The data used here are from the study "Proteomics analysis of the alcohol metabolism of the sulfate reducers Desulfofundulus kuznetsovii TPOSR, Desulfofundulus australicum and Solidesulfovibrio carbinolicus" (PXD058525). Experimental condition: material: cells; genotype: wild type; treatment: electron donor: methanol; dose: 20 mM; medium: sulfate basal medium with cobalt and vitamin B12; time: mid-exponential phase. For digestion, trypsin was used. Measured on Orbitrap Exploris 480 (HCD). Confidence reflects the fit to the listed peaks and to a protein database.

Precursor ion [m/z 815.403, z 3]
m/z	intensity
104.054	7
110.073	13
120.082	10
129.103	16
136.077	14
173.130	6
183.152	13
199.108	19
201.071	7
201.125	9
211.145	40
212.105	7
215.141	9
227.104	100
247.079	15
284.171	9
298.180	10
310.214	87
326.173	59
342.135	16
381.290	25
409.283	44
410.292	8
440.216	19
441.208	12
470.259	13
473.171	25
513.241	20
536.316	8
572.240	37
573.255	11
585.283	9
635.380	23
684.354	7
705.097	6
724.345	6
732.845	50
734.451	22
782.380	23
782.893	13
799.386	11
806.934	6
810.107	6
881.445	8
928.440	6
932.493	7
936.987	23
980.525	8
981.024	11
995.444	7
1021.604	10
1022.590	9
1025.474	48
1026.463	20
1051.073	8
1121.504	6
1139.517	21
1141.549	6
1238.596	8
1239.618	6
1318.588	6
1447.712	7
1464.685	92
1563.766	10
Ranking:
* MDPEVPLVVPEVNPEDVDWHK [99%]
Mods: none
Molecular formula: C110H166N26O35S
Calculated monoisotopic mass: 2443.1730 Da
Intensity explained: 62%
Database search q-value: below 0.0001
Source protein: Aspartate-semialdehyde dehydrogenase (asd, A0A4P6HNH1)
Location: 103-123
Measured neutral mass: 2443.187 Da
Residues the ladder does not order: M1-D2, P3-E4, P6-L7, P10-E11, H20-K21
Fragment matches:
| m/z | ion |
|---|---|
| 1464.69 | y12 |
| 310.21 | int(VPL) |
| 326.17 | int(PEV) |
| 732.85 | y12²⁺ |
| 1025.47 | y8 |
| 409.28 | int(VPLV) |
| 572.24 | b5 |
| 473.17 | b4 |
| 635.38 | int(PEVPLV) |
| 782.38 | b7 |
| 936.99 | y16²⁺ |
| 1139.52 | y9 |
| 513.24 | y8²⁺ |
| 440.22 | int(PEVN) |
| 129.10 | y1-H2O |
| 342.14 | int(DPE) |
| 247.08 | b2 |
| 110.07 | imm H |
| 470.26 | y3 |
| 799.39 | y6 |
| 1563.77 | y13 |
| 284.17 | y2 |
| 585.28 | y4 |
| 881.45 | b8 |
| 1238.60 | y10 |
| 980.53 | b9 |
| 104.05 | imm M |
| 684.35 | y5 |
| 928.44 | y7 |
| 724.35 | y12-NH3²⁺ |
| 1121.50 | y9-H2O |